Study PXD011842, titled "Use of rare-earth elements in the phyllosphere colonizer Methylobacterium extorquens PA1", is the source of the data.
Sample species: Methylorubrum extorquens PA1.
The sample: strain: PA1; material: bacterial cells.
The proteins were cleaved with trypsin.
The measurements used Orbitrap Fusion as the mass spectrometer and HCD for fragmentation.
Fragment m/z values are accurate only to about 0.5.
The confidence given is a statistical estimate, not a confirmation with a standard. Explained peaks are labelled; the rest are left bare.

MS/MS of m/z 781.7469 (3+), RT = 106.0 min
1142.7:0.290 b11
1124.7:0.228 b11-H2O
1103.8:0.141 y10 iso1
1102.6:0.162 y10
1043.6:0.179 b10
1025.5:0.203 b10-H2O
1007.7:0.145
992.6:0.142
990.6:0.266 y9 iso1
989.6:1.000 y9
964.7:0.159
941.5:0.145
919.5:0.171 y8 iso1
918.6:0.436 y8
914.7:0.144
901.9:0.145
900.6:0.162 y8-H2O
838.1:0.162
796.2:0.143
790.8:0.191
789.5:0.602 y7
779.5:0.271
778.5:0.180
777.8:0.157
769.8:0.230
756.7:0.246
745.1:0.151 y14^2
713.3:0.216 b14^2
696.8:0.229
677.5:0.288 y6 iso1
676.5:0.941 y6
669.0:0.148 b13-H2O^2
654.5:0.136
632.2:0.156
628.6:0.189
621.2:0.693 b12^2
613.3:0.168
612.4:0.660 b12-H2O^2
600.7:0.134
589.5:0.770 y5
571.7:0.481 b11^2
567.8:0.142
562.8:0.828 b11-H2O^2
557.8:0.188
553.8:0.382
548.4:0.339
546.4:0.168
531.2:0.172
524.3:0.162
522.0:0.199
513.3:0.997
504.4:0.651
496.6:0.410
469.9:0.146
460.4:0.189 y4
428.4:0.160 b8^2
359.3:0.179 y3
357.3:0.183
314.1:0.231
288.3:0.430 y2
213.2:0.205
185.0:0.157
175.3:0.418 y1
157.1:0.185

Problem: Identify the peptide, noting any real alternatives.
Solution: MDHSLGTLTSVVLAEISETAIR
Probability correct: 99%